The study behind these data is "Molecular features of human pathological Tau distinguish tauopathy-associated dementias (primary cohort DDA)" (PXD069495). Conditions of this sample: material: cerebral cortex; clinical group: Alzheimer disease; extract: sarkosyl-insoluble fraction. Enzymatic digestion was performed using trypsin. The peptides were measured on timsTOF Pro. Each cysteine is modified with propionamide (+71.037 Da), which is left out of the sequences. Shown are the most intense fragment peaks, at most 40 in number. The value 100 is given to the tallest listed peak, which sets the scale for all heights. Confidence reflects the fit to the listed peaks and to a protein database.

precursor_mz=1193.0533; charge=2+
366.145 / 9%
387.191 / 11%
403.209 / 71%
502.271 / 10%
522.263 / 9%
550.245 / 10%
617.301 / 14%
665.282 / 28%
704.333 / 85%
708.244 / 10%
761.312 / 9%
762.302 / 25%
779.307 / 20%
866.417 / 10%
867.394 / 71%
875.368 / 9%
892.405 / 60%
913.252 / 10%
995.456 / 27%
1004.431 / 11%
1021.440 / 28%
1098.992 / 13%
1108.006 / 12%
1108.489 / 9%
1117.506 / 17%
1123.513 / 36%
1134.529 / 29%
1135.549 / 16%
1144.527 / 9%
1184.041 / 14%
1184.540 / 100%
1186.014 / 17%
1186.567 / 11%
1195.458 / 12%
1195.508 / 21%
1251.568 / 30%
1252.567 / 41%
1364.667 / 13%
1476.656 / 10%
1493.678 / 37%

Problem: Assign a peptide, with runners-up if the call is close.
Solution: VATDYDNIEIQQQYSDVNNR
Assignment confidence: very high, 99%

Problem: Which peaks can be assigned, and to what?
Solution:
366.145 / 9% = unknown
387.191 / 11% = b4
403.209 / 71% = y3
502.271 / 10% = y4
522.263 / 9% = unknown
550.245 / 10% = b5
617.301 / 14% = y5
665.282 / 28% = b6
704.333 / 85% = y6
708.244 / 10% = unknown
761.312 / 9% = b7-18
762.302 / 25% = b7-17
779.307 / 20% = b7
866.417 / 10% = unknown
867.394 / 71% = y7
875.368 / 9% = b8-17
892.405 / 60% = b8
913.252 / 10% = unknown
995.456 / 27% = y8
1004.431 / 11% = b9-17
1021.440 / 28% = b9
1098.992 / 13% = y18-18^2
1108.006 / 12% = y18^2
1108.489 / 9% = unknown
1117.506 / 17% = b10-17
1123.513 / 36% = y9
1134.529 / 29% = b10
1135.549 / 16% = unknown
1144.527 / 9% = unknown
1184.041 / 14% = precursor-18^2
1184.540 / 100% = precursor-17^2
1186.014 / 17% = unknown
1186.567 / 11% = unknown
1195.458 / 12% = unknown
1195.508 / 21% = unknown
1251.568 / 30% = y10
1252.567 / 41% = y10+i
1364.667 / 13% = y11
1476.656 / 10% = y12-17
1493.678 / 37% = y12

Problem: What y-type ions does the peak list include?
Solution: y3, y4, y5, y6, y7, y8, y9, y10, y11, y12 and y18.

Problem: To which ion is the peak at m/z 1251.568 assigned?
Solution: m/z 1251.568 = y10; the last 10 residues (QQQYSDVNNR), charge 1+.